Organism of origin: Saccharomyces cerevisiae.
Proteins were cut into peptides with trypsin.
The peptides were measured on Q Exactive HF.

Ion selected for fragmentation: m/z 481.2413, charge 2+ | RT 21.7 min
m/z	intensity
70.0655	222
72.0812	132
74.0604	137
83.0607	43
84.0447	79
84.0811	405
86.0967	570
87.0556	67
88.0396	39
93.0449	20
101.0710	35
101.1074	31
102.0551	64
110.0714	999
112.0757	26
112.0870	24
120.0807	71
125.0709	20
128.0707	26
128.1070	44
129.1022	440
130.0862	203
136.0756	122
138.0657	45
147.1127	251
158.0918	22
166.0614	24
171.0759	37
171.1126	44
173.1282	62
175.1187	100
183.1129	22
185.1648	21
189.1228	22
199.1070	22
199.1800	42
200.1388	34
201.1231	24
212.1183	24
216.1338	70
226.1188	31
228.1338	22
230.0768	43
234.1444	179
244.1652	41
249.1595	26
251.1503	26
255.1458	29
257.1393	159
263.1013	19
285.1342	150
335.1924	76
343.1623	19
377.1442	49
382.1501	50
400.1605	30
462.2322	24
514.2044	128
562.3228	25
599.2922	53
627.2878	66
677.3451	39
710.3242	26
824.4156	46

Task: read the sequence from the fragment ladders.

Precursor: m/z 481.2413; charge: 2+; neutral mass: 960.468 Da.

Stepping through the y ions from the C-terminus, beginning from water plus a proton (19.018):
y1 147.1127: +128.0949 = K
y2 234.1444: +87.0317 = S
y3 335.1924: +101.0480 = T
y5 562.3228: +227.1304 = possibly A + R, or L/I + N, or Q + V (order not shown)
y6 677.3451: +115.0223 = D
y7 824.4156: +147.0705 = F
Beyond the last y ion, up to the whole peptide (MH+): 137.06 = H

In the b series, reading runs from the N-terminus and begins at a proton (1.007):
b2 285.1342: +284.1269 = possibly F + H (order not shown)
b3 400.1605: +115.0263 = D
b4 514.2044: +114.0439 = N
b5 627.2878: +113.0834 = L/I
Spacing between the final b ion and MH+ minus water: 316.18 = an open gap

The matched sequence, HFDNLTSK, has a theoretical mass of 960.466 Da. The ladders do not distinguish L from I.

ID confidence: 99%
Explained peaks:
74.0604 → imm. T
84.0811 → imm. K-NH3
86.0967 → imm. L/I
87.0556 → imm. N
88.0396 → imm. D
101.1074 → imm. K
110.0714 → imm. H
120.0807 → imm. F
129.1022 → y(1)-H2O
130.0862 → y(1)-NH3
147.1127 → y(1)
200.1388 → internal NL-CO
216.1338 → y(2)-H2O
228.1338 → internal NL
230.0768 → internal DN
234.1444 → y(2)
257.1393 → a(2)
263.1013 → internal FD
285.1342 → b(2)
335.1924 → y(3)
343.1623 → internal DNL
377.1442 → internal FDN
382.1501 → b(3)-H2O
400.1605 → b(3)
514.2044 → b(4)
562.3228 → y(5)
599.2922 → a(5)
627.2878 → b(5)
677.3451 → y(6)
710.3242 → b(6)-H2O
824.4156 → y(7)